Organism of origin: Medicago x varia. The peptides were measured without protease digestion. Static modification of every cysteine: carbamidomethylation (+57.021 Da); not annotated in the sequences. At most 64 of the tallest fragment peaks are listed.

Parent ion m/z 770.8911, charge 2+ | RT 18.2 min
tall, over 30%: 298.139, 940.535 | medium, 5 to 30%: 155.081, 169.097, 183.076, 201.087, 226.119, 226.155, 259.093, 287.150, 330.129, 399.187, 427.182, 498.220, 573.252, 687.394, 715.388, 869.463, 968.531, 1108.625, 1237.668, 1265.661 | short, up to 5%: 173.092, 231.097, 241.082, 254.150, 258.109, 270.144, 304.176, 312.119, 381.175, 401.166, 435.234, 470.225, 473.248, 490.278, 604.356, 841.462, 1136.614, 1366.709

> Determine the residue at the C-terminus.
That is glycine (G).

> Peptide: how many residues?
It contains 15 residues.

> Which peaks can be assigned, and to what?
{"254.150": "internal-PGV", "258.109": "y(3)-H2O", "287.150": "b(2)-NH3", "298.139": "internal-PAE", "304.176": "b(2)", "312.119": "internal-AEE-H2O", "330.129": "internal-AEE", "401.166": "internal-AEEA", "427.182": "internal-PAEE", "435.234": "b(8)++", "473.248": "b(4)-NH3", "490.278": "b(4)", "498.220": "internal-PAEEA", "573.252": "y(6)", "687.394": "a(6)", "715.388": "b(6)", "841.462": "a(8)", "869.463": "b(8)", "940.535": "a(9)", "968.531": "b(9)", "1108.625": "a(11)", "1136.614": "b(11)", "1237.668": "a(12)", "1265.661": "b(12)"}

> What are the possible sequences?
FRVSPQPGVPAEEAG (prob. 99%)

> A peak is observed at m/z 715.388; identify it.
The ion b(6) gives the peak at m/z 715.388; it corresponds to the first 6 residues (FRVSPQ), charge 1+.

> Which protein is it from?
Ribulose bisphosphate carboxylase large chain (rbcL, P04991, Medicago sativa), residues 40 to 54; the same sequence is also encoded elsewhere (other genes: 8).

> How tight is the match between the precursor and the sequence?
The error is -0.3 ppm relative to the theoretical m/z of 770.8914.

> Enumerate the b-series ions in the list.
b2, b4, b6, b8, b9, b11 and b12.